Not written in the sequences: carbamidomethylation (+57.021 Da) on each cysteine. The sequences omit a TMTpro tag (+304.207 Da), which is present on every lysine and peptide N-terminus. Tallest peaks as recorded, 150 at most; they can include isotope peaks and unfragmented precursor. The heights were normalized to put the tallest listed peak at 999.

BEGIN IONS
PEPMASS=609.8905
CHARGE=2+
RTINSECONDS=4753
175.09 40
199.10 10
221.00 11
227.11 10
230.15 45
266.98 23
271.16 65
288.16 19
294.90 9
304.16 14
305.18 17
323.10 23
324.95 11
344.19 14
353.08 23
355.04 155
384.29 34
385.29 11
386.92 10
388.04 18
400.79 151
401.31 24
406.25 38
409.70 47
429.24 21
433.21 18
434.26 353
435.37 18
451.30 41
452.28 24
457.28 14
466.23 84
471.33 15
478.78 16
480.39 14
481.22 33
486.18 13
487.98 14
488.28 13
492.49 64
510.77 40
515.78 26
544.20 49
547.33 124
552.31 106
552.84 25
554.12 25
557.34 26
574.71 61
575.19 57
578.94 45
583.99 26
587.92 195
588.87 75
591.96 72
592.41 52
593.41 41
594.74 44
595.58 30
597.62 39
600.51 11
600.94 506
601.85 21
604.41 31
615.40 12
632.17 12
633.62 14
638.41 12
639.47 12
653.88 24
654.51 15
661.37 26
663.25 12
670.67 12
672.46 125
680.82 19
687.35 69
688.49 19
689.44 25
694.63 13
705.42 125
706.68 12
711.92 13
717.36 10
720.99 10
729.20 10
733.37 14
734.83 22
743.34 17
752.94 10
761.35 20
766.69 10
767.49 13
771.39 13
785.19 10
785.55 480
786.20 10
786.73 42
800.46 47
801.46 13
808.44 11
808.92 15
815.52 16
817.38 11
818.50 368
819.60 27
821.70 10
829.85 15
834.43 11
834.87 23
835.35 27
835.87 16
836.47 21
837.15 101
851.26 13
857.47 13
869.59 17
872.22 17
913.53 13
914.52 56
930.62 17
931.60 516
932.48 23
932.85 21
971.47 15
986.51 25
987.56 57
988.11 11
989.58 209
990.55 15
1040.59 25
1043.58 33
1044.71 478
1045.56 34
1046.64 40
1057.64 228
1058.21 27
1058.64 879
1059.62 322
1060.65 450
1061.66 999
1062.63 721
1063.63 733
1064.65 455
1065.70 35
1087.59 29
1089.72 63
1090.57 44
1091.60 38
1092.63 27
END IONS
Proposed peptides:
1) EIGTLLIR (confident, 99%)
PTMs: only the fixed ones
Chemical formula: C49[13C]7H100N12[15N]2O15
Theoretical neutral mass: 1217.7668 Da
Bond coverage: 7 of 7
Protein match: Aminopeptidase YpdF (MP-, MA-, MS-, AP-, NP-specific) (KY5_1775c, A0A291Q5N2)
Residues: 84-91
Species: Streptomyces formicae
Peaks accounted for:
* 931.60 = b6
* 600.94 = parent-H2O++
* 785.55 = y7
* 1044.71 = b7
* 818.50 = b5
* 434.26 = b1
* 672.46 = y6
* 705.42 = b4
* 547.33 = b2
* 687.35 = b4-H2O
* 271.16 = y2-NH3
* 800.46 = b5-H2O
* 175.09 = y1
* 406.25 = a1
* 1045.56 = b7 iso1
* 604.41 = b3
* 819.60 = b5 iso1
* 401.31 = y3
* 932.48 = b6 iso1
* 688.49 = b4-H2O iso1
* 435.37 = b1 iso1
* 801.46 = b5-H2O iso1

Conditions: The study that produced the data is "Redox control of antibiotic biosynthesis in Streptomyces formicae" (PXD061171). In terms of species, the sample is from Streptomyces formicae. Experimental condition: material: whole-cell biomass; medium: SFM agar; time: 5 days growth. Cleavage enzyme: trypsin. Which instrument and fragmentation? Orbitrap Eclipse and CID. The fragment scans are low resolution (about ±0.5 m/z).